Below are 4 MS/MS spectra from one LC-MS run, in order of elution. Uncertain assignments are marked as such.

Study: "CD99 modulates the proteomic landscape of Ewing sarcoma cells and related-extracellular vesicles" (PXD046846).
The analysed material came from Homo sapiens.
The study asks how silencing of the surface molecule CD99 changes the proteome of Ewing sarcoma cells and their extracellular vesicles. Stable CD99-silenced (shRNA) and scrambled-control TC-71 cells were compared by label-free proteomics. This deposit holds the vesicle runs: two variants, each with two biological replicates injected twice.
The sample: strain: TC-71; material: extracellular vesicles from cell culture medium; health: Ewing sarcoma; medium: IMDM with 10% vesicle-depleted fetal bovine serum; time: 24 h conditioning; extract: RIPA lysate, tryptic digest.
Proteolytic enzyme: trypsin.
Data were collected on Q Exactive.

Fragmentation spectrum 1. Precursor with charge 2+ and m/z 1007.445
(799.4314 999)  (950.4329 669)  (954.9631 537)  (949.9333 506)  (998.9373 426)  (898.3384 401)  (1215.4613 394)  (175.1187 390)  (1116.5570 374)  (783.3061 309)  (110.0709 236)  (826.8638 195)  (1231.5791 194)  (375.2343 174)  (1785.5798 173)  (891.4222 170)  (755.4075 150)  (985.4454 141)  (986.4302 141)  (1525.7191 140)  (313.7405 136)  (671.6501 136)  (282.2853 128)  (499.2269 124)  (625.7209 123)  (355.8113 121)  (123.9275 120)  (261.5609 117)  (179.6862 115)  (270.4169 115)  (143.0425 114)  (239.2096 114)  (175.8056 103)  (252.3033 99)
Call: DFVHFDDTSEPPTETVR with a sodium ion in place of a proton (+21.982 Da) (unlocalised) (90%)
Protein: Alpha-2-macroglobulin (A2M, Q7SIH1)
Species: Bos taurus
Measured neutral mass: 2012.875 Da
Fragment matches: imm H (110.0709), y1 (175.1187), y3 (375.2343), b4 (499.2269), b6 (783.3061), y7 (799.4314), y14++ (826.8638), b7 (898.3384), y16++ (949.9333), y16++ 13C (950.4329), p-NH3++ (998.9373), y10 (1116.5570), b10 (1215.4613), y11 (1231.5791)

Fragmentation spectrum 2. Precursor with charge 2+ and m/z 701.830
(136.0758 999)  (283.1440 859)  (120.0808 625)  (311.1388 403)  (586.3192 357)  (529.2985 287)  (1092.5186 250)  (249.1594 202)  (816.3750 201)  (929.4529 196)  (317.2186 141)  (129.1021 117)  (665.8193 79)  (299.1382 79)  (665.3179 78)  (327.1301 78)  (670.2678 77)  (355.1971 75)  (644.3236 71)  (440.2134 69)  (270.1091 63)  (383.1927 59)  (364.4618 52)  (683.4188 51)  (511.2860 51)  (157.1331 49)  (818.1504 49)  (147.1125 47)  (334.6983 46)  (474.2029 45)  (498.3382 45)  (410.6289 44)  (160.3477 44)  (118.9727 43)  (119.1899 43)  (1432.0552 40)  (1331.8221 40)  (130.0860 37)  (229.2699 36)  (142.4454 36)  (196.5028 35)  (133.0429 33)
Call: FYYID[+57.0215]DPDGLK (70%); or another sequence or form (30%)
Measured neutral mass: 1401.645 Da
Fragment matches: imm F (120.0808), y1-H2O (129.1021), y1-NH3 (130.0860), imm Y (136.0758), y1 (147.1125), int(PDG) (270.1091), a2 (283.1440), b2 (311.1388), y3 (317.2186), int(PDGL) (383.1927), b3 (474.2029), y5-H2O (511.2860), y5 (529.2985), y6 (644.3236), y7 (816.3750), y8 (929.4529), y9 (1092.5186)

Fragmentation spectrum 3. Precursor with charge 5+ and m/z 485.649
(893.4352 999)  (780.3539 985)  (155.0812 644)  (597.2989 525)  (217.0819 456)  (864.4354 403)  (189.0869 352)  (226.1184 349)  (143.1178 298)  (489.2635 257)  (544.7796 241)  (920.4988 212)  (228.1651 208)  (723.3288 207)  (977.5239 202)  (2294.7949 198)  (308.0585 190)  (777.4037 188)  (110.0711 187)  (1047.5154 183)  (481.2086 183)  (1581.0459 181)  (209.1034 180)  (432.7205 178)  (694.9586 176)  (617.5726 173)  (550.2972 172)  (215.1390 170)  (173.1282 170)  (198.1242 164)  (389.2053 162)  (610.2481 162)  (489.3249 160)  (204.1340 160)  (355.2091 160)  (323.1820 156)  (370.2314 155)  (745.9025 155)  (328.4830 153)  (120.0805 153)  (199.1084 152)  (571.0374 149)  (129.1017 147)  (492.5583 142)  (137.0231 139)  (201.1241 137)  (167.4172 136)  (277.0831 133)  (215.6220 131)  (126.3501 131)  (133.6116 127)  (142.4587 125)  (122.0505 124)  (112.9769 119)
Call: AVEHLDDLPGALSELSDLH[+57.0215]AHK (20%); or AVEHLDDLPGALSELSD[+57.0215]LHAHK (10%); or AVEHLDDLPGALSELSDLHAH[+57.0215]K (5%); or another sequence or form (65%)
The peaks do not settle the modification site.
Measured neutral mass: 2423.209 Da
Fragment matches under the best match: imm H (110.0711), y1-H2O (129.1017), a2 (143.1178), int(PG) (155.0812), int(LS-CO) (173.1282), int(SE-CO) (189.0869), int(LS) (201.1241), int(AH) (209.1034), int(SE) (217.0819), int(PGA) (226.1184), y5-NH3++ (323.1820), y3 (355.2091), y6++ (389.2053), y7++ (432.7205), int(HLDD) (481.2086), y8++ (489.2635), y9-H2O++ (544.7796), b5 (550.2972), y10++ (597.2989), y6 (777.4037), b7 (780.3539), y7 (864.4354), b8 (893.4352), y8 (977.5239), b10 (1047.5154)

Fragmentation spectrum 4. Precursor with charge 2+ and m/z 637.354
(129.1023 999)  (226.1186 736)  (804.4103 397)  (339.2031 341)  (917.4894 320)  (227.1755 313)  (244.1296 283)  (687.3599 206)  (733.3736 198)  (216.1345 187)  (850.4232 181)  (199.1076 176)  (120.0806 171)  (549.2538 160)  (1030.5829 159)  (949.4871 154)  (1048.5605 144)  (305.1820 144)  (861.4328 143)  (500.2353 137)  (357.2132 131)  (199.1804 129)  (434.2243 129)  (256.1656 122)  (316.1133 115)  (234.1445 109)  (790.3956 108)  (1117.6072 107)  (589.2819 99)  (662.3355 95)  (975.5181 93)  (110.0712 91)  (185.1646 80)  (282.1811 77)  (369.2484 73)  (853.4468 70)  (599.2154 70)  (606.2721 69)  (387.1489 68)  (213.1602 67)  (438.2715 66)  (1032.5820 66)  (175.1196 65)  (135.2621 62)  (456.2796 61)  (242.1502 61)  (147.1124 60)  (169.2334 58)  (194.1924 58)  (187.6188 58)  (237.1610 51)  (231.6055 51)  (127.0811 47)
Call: unknown
Measured neutral mass: 1272.693 Da